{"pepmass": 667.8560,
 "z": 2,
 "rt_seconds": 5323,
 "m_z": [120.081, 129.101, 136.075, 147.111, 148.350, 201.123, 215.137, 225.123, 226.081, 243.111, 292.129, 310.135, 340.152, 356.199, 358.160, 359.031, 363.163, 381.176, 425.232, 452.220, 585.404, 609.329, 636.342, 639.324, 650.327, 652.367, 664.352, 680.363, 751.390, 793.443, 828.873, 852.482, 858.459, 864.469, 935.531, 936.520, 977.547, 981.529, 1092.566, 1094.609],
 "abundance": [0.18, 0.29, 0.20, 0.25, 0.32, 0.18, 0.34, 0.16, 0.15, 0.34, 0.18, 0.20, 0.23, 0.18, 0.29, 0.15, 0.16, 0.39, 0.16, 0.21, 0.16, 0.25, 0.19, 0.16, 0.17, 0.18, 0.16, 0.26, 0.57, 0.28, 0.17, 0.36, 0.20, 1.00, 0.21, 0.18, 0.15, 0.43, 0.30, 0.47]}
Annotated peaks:
y1: 147.111
y6: 664.352
y7: 751.390
y8: 864.469
y9: 977.547
y10: 1092.566
b3: 358.160
y1-18: 129.101
b2-18: 225.123
b3-18: 340.152
a2: 215.137
Putative peptide: ELDILSSTDITK (0.99)
PTMs: none; Cleavages seen: 6 of 11; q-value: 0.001

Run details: Conditions of this sample: organism: Saccharomyces cerevisiae. The proteins underwent trypsin digestion. The fragmentation method was HCD.